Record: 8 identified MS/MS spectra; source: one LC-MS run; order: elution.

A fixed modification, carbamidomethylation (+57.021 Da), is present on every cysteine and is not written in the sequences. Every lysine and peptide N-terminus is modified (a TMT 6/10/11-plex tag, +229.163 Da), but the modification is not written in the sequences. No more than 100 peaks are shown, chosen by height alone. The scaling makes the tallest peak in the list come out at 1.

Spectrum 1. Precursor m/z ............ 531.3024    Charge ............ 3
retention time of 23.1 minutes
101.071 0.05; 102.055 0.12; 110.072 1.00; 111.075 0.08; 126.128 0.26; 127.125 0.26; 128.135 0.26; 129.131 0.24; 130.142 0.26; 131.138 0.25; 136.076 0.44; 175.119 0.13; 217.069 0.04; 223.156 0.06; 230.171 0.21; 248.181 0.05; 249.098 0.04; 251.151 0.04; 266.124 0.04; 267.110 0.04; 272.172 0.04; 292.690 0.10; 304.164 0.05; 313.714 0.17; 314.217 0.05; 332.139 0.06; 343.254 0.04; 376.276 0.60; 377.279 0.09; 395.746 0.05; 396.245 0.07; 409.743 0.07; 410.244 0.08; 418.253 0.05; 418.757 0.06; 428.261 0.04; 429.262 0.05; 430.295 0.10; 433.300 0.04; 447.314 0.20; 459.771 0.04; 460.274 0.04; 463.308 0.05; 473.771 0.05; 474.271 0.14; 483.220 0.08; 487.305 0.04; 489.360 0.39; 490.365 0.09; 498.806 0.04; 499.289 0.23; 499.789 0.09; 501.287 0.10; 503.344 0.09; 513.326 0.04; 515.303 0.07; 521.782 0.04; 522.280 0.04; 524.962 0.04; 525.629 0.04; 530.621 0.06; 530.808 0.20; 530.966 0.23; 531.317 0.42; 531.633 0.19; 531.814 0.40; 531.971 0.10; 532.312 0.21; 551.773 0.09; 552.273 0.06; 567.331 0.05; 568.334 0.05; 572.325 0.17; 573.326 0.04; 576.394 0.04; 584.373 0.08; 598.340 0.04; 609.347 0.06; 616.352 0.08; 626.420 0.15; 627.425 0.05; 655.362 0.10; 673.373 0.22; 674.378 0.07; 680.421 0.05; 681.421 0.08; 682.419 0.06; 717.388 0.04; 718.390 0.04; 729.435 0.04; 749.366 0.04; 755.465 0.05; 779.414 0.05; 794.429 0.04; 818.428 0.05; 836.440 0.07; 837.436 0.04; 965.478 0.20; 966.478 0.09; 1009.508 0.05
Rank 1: EAAATYEHIK with an M+1 precursor
How sure: 0.99
Matched intensity: 58% | Protein match: Dehydrogenase/reductase SDR family member 11 (Dhrs11, G3V978) | Organism: Rattus norvegicus | Order not fixed by the main ion series: E1-A3
Fragment matches: 102.055 [imm. E]; 110.072 [imm. H]; 111.075 [imm. H iso1]; 126.128 [reporter]; 127.125 [reporter]; 128.135 [reporter]; 129.131 [reporter]; 130.142 [reporter]; 131.138 [reporter]; 136.076 [imm. Y]; 223.156 [internal HI-CO]; 230.171 [whole tag]; 249.098 [internal EH-H2O]; 251.151 [internal HI]; 267.110 [internal EH]; 313.714 [y3++]; 314.217 [y3++ iso1]; 376.276 [y1]; 377.279 [y1 iso1]; 459.771 [y5++]; 460.274 [y5++ iso1]; 489.360 [y2]; 490.365 [y2 iso1]; 501.287 [b3]; 524.962 [prec-H2O+++]; 530.966 [prec+++]; 551.773 [b8++]; 552.273 [b8++ iso1]; 572.325 [b4]; 573.326 [b4 iso1]; 626.420 [y3]; 627.425 [y3 iso1]; 655.362 [b5-H2O]; 673.373 [b5]; 674.378 [b5 iso1]; 755.465 [y4]; 818.428 [b6-H2O]; 836.440 [b6]; 837.436 [b6 iso1]; 965.478 [b7]; 966.478 [b7 iso1]

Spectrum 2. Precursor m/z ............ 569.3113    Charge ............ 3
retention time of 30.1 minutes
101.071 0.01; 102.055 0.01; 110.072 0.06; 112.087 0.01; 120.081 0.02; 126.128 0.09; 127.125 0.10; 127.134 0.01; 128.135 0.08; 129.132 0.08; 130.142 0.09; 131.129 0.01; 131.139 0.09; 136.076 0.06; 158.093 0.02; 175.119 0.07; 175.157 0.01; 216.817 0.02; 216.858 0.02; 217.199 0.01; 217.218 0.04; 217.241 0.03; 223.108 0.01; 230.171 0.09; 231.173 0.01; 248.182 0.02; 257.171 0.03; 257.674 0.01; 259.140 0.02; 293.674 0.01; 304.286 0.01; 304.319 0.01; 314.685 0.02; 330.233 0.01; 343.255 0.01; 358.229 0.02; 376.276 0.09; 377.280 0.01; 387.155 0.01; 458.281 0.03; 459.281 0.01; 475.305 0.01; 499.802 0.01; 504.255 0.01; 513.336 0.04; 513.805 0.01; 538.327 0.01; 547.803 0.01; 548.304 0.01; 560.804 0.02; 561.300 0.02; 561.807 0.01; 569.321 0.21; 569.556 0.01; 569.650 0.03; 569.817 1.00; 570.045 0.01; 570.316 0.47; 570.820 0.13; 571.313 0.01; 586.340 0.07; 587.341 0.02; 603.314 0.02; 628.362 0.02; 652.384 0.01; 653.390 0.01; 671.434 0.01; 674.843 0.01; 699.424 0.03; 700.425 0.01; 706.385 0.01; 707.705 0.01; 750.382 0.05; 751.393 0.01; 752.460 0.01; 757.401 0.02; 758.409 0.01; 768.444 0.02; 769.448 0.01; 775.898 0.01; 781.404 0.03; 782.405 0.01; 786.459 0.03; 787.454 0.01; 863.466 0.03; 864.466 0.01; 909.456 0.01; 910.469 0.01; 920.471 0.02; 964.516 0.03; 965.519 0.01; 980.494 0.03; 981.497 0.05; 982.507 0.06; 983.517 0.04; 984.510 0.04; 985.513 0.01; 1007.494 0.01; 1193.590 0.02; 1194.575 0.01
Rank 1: LN[+0.9840]QISYEDHK
How sure: 0.98
Matched intensity: 32% | Order not fixed by the main ion series: none
Fragment matches: 101.071 [imm. Q]; 102.055 [imm. E]; 110.072 [imm. H]; 126.128 [reporter]; 127.125 [reporter]; 127.134 [reporter]; 128.135 [reporter]; 129.132 [reporter]; 130.142 [reporter]; 131.139 [reporter]; 136.076 [imm. Y]; 230.171 [whole tag]; 231.173 [whole tag iso1]; 257.171 [y2++]; 257.674 [y2++ iso1]; 314.685 [y3++]; 343.255 [b1]; 376.276 [y1]; 377.280 [y1 iso1]; 458.281 [b2]; 459.281 [b2 iso1]; 504.255 [y6++]; 513.336 [y2]; 586.340 [b3]; 587.341 [b3 iso1]; 628.362 [y3]; 671.434 [a4]; 699.424 [b4]; 700.425 [b4 iso1]; 757.401 [y4]; 758.409 [y4 iso1]; 768.444 [b5-H2O]; 769.448 [b5-H2O iso1]; 786.459 [b5]; 920.471 [y5]; 1007.494 [y6]; 1193.590 [b8]

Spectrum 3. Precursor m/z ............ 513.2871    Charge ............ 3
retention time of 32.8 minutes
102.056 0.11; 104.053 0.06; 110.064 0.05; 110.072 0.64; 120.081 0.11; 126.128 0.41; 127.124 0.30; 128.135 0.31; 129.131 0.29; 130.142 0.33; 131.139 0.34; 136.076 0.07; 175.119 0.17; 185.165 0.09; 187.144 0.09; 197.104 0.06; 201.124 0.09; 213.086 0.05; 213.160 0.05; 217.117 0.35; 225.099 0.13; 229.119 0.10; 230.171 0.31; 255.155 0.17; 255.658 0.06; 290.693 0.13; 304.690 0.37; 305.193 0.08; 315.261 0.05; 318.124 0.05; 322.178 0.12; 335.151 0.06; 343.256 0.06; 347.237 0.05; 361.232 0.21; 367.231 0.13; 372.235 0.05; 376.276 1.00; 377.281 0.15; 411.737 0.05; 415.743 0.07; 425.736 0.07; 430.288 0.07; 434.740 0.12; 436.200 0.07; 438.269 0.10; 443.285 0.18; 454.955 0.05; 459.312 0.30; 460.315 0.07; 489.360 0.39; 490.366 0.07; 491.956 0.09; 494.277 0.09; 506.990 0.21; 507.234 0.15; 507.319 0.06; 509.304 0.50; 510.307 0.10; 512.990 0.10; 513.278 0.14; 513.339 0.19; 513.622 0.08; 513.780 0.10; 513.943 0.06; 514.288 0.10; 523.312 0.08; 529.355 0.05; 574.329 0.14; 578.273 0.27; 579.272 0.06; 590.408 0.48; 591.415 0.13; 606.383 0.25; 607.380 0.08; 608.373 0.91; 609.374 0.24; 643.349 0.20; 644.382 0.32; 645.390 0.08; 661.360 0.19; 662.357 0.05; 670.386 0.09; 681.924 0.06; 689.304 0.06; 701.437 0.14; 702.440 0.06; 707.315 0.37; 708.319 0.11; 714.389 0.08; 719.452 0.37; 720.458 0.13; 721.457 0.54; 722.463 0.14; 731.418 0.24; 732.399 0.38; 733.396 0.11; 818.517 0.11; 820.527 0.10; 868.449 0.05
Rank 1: LSVN[+0.9840]SHFM[+15.9949]K
How sure: 0.99
Matched intensity: 36% | Protein match: Acyl carrier protein (Ndufab1, A0ABK0LSE6) | Organism: Rattus norvegicus | Order not fixed by the main ion series: none
Fragment matches: 104.053 [imm. M]; 110.072 [imm. H]; 120.081 [imm. F]; 126.128 [reporter]; 127.124 [reporter]; 128.135 [reporter]; 129.131 [reporter]; 130.142 [reporter]; 131.139 [reporter]; 230.171 [whole tag]; 315.261 [a1]; 343.256 [b1]; 376.276 [y1]; 377.281 [y1 iso1]; 425.736 [b6-H2O++]; 430.288 [b2]; 434.740 [b6++]; 459.312 [y2-CH4SO]; 460.315 [y2-CH4SO iso1]; 491.956 [prec-CH4SO+++]; 523.312 [y2]; 529.355 [b3]; 606.383 [y3-CH4SO]; 607.380 [y3-CH4SO iso1]; 644.382 [b4]; 645.390 [b4 iso1]; 670.386 [y3]; 714.389 [b5-NH3]; 731.418 [b5]

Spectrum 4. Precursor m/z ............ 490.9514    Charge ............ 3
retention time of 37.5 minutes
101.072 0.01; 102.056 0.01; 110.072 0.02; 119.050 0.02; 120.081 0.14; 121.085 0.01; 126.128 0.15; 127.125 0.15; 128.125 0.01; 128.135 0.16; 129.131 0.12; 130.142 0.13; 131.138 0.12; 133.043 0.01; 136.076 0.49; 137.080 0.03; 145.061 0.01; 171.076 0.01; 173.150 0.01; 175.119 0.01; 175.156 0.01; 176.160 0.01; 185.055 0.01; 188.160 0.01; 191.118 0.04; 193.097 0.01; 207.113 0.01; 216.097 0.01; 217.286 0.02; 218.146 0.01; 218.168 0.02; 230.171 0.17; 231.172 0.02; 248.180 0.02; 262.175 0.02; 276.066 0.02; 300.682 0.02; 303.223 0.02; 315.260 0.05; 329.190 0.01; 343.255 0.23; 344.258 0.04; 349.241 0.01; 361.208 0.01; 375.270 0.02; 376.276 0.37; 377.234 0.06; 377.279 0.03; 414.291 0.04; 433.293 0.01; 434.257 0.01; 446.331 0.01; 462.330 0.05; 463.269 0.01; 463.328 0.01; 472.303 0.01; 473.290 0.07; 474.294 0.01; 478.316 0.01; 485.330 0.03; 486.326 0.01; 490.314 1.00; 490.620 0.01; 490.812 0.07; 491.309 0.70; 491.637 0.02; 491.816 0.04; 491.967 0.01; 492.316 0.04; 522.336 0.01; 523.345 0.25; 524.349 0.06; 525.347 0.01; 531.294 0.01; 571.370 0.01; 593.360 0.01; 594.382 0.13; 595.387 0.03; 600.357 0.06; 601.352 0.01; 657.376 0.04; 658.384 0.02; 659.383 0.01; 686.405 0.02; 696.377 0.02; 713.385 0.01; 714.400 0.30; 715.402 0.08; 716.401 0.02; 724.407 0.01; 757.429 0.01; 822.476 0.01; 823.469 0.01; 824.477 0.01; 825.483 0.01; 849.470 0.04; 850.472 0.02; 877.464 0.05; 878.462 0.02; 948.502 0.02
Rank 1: IAADGGYAFK
How sure: 0.99
Matched intensity: 58% | Protein match: Maltose/maltodextrin-binding periplasmic protein (malE, P0AEX9) | Organism: Escherichia coli | Order not fixed by the main ion series: none
Fragment matches: 120.081 [imm. F]; 121.085 [imm. F iso1]; 126.128 [reporter]; 127.125 [reporter]; 128.125 [reporter]; 128.135 [reporter]; 129.131 [reporter]; 130.142 [reporter]; 131.138 [reporter]; 136.076 [imm. Y]; 137.080 [imm. Y iso1]; 230.171 [whole tag]; 231.172 [whole tag iso1]; 262.175 [y2++]; 315.260 [a1]; 343.255 [b1]; 344.258 [b1 iso1]; 376.276 [y1]; 377.279 [y1 iso1]; 414.291 [b2]; 485.330 [b3]; 523.345 [y2]; 524.349 [y2 iso1]; 594.382 [y3]; 595.387 [y3 iso1]; 600.357 [b4]; 657.376 [b5]; 658.384 [b5 iso1]; 659.383 [b5 iso2]; 686.405 [a6]; 714.400 [b6]; 715.402 [b6 iso1]; 716.401 [b6 iso2]; 849.470 [a7]; 850.472 [a7 iso1]; 877.464 [b7]; 878.462 [b7 iso1]; 948.502 [b8]

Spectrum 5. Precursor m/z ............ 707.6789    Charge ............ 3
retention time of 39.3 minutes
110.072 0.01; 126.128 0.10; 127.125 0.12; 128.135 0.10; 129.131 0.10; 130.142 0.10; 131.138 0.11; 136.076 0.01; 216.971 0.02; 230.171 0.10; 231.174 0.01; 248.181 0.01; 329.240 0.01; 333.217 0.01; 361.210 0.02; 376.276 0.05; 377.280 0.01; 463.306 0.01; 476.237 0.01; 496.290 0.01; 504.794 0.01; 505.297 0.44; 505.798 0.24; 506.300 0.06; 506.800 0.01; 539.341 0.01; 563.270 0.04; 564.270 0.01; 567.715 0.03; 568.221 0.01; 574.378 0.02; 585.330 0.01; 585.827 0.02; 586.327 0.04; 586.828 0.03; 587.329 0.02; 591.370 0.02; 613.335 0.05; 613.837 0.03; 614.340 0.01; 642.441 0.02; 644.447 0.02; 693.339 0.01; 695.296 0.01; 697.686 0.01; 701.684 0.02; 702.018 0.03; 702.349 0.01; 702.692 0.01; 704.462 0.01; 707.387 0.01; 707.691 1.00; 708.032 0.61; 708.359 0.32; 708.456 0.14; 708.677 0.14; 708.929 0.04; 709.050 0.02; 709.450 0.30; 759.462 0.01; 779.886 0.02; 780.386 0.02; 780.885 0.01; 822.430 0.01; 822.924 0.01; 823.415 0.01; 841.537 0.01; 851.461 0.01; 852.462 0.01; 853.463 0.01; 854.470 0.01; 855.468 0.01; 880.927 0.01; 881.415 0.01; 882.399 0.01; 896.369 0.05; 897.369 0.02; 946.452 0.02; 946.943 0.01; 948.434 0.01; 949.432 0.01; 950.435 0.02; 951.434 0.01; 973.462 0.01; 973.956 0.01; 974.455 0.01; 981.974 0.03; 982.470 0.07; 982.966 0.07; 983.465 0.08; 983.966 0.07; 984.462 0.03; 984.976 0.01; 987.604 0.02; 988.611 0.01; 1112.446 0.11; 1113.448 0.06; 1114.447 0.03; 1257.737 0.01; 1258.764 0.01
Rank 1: MSDSMDTDPSVLGASK + a sodium ion in place of a proton (+21.982 Da) (site open)
How sure: 0.90
Protein match: Ras-related protein Rab-3B (Rab3b, Q63941) | Organism: Rattus norvegicus
Fragment matches: 126.128 [reporter]; 127.125 [reporter]; 128.135 [reporter]; 129.131 [reporter]; 130.142 [reporter]; 131.138 [reporter]; 230.171 [whole tag]; 231.174 [whole tag iso1]; 333.217 [a1]; 361.210 [b1]; 376.276 [y1]; 377.280 [y1 iso1]; 463.306 [y2]; 563.270 [b3]; 564.270 [b3 iso1]; 591.370 [y4]; 613.335 [y10++]; 613.837 [y10++ iso1]; 614.340 [y10++ iso2]; 701.684 [prec-H2O+++]; 702.018 [prec-H2O+++ iso1]; 702.349 [prec-H2O+++ iso2]; 704.462 [y5]; 779.886 [y13++]; 780.386 [y13++ iso1]; 780.885 [y13++ iso2]; 880.927 [y15++]; 896.369 [b6]; 897.369 [b6 iso1]; 987.604 [y8]; 988.611 [y8 iso1]

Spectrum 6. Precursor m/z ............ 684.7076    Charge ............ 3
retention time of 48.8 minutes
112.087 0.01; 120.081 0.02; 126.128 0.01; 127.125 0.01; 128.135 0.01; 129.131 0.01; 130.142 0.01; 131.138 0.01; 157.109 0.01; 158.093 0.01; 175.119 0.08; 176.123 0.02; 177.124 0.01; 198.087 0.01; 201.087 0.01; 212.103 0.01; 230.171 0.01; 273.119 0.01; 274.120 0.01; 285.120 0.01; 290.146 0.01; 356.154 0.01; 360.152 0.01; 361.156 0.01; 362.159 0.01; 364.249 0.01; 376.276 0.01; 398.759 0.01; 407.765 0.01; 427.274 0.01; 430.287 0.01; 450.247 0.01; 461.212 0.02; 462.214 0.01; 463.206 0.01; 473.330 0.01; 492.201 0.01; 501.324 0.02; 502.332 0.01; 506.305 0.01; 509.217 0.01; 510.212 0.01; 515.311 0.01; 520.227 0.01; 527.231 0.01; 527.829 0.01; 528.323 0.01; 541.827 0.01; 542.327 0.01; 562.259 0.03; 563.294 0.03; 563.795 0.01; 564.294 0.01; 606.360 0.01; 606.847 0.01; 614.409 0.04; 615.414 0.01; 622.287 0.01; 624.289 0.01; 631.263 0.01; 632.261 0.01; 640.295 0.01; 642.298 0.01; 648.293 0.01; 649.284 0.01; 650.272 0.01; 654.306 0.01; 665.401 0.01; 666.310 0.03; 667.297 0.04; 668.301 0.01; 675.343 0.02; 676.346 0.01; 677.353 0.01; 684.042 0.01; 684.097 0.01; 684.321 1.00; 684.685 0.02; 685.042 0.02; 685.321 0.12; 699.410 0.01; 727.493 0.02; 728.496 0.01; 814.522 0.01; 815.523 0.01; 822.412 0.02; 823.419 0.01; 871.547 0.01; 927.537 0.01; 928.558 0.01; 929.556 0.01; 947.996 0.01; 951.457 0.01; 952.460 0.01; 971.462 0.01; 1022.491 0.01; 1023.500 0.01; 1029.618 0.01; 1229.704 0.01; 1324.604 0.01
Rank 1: SLALLSGGTAEFITGNDR with an M+1 precursor
How sure: 0.99
Matched intensity: 24% | Protein match: von Willebrand factor A domain-containing protein 5A (Vwa5al1, D4A1U8) | Organism: Rattus norvegicus | Order not fixed by the main ion series: S1-L2, G8-T9, G15-N16
Fragment matches: 112.087 [imm. R-NH3]; 120.081 [imm. F]; 126.128 [reporter]; 127.125 [reporter]; 128.135 [reporter]; 129.131 [reporter]; 130.142 [reporter]; 131.138 [reporter]; 157.109 [y1-H2O]; 158.093 [y1-NH3]; 175.119 [y1]; 176.123 [y1 iso1]; 177.124 [y1 iso2]; 201.087 [internal AE]; 230.171 [whole tag]; 273.119 [y2-NH3]; 290.146 [y2]; 430.287 [b2]; 461.212 [y4]; 462.214 [y4 iso1]; 473.330 [a3]; 501.324 [b3]; 502.332 [b3 iso1]; 562.259 [y5]; 614.409 [b4]; 615.414 [b4 iso1]; 675.343 [y6]; 676.346 [y6 iso1]; 677.353 [y6 iso2]; 727.493 [b5]; 728.496 [b5 iso1]; 814.522 [b6]; 815.523 [b6 iso1]; 822.412 [y7]; 823.419 [y7 iso1]; 871.547 [b7]; 951.457 [y8]; 952.460 [y8 iso1]; 1022.491 [y9]; 1023.500 [y9 iso1]; 1029.618 [b9]; 1229.704 [b11]; 1324.604 [y13]

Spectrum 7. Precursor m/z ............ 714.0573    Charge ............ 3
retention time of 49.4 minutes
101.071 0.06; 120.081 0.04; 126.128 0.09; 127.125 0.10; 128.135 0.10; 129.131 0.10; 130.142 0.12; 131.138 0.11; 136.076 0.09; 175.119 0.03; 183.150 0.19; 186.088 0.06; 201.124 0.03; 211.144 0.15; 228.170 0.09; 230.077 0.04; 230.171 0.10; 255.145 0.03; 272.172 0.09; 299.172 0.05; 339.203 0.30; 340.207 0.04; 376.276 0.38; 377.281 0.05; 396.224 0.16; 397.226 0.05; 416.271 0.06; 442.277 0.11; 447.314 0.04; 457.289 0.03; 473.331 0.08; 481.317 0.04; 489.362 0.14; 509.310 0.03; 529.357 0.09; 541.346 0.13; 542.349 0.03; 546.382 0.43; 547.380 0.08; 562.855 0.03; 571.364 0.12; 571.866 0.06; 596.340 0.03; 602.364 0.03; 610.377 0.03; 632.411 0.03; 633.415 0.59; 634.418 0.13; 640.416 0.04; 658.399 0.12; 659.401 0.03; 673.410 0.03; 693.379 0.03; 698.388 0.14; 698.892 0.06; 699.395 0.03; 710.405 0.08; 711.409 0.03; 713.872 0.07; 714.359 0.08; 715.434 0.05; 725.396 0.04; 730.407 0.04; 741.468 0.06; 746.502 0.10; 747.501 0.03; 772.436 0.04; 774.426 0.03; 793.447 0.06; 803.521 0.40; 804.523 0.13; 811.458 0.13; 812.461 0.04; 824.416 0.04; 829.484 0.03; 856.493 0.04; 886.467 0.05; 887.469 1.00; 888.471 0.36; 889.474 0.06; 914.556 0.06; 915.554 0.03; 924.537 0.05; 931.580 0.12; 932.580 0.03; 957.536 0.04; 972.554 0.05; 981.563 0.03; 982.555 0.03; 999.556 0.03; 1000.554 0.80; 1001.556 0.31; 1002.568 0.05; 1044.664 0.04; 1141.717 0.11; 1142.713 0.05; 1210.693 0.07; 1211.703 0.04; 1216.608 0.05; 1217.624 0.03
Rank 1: FIGYTLGSDTDTVVGLPR
How sure: 0.90
Matched intensity: 18% | Protein match: Striatin-interacting protein 1 (Strip1, G3V8E2) | Organism: Rattus norvegicus | Order not fixed by the main ion series: F1-Y4, S8-D9, G15-L16
Fragment matches: 120.081 [imm. F]; 126.128 [reporter]; 127.125 [reporter]; 128.135 [reporter]; 129.131 [reporter]; 130.142 [reporter]; 131.138 [reporter]; 136.076 [imm. Y]; 175.119 [y1]; 230.171 [whole tag]; 255.145 [y2-NH3]; 272.172 [y2]; 442.277 [y4]; 541.346 [y5]; 542.349 [y5 iso1]; 640.416 [y6]; 710.405 [b4]; 711.409 [b4 iso1]; 741.468 [y7]; 793.447 [b5-H2O]; 811.458 [b5]; 812.461 [b5 iso1]; 856.493 [y8]; 924.537 [b6]; 957.536 [y9]; 981.563 [b7]; 1216.608 [y12]

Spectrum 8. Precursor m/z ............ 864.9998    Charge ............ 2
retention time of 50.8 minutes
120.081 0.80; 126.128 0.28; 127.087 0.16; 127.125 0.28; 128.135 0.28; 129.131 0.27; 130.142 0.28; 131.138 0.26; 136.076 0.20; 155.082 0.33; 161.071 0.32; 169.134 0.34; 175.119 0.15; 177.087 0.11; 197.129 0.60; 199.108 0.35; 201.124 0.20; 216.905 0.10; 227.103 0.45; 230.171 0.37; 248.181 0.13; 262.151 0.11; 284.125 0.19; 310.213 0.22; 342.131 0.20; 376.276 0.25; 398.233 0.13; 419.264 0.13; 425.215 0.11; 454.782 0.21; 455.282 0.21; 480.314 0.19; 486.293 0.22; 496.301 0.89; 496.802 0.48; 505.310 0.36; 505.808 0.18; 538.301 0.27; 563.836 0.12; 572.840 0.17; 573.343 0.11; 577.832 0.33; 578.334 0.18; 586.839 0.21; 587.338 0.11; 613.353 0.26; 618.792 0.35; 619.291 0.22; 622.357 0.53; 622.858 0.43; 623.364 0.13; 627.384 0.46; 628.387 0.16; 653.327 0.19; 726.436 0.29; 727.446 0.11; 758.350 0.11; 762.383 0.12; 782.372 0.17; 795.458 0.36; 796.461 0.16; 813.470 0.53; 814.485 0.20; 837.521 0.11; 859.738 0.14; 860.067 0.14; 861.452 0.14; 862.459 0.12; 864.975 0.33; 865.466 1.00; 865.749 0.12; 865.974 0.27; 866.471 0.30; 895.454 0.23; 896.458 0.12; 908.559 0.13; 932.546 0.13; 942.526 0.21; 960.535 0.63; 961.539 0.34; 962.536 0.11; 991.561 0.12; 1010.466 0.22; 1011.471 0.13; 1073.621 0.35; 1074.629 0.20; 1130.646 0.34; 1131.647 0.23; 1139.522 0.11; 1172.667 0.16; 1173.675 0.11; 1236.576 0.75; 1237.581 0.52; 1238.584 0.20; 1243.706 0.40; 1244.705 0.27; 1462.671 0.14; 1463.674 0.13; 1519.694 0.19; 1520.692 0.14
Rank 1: IHFPLATYAPVISA
How sure: 0.99
Matched intensity: 37% | Order not fixed by the main ion series: I1-H2, P4-L5, P10-I12, S13-A14
Fragment matches: 120.081 [imm. F]; 126.128 [reporter]; 127.125 [reporter]; 128.135 [reporter]; 129.131 [reporter]; 130.142 [reporter]; 131.138 [reporter]; 136.076 [imm. Y]; 177.087 [y2]; 230.171 [whole tag]; 310.213 [internal PVI]; 480.314 [b2]; 486.293 [y5]; 496.301 [b7-H2O++]; 496.802 [b7-H2O++ iso1]; 505.310 [b7++]; 505.808 [b7++ iso1]; 577.832 [b8-H2O++]; 578.334 [b8-H2O++ iso1]; 586.839 [b8++]; 587.338 [b8++ iso1]; 613.353 [b9-H2O++]; 622.357 [b9++]; 622.858 [b9++ iso1]; 623.364 [b9++ iso2]; 627.384 [b3]; 628.387 [b3 iso1]; 837.521 [b5]; 908.559 [b6]; 1172.667 [b8]; 1173.675 [b8 iso1]; 1243.706 [b9]; 1244.705 [b9 iso1]

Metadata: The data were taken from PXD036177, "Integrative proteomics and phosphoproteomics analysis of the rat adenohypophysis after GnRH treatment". Derived from Rattus norvegicus. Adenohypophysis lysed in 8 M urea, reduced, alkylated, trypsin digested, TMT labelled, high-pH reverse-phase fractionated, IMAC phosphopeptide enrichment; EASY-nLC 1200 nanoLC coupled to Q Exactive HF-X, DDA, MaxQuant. The proteins were cleaved with trypsin. The method of fragmentation was HCD.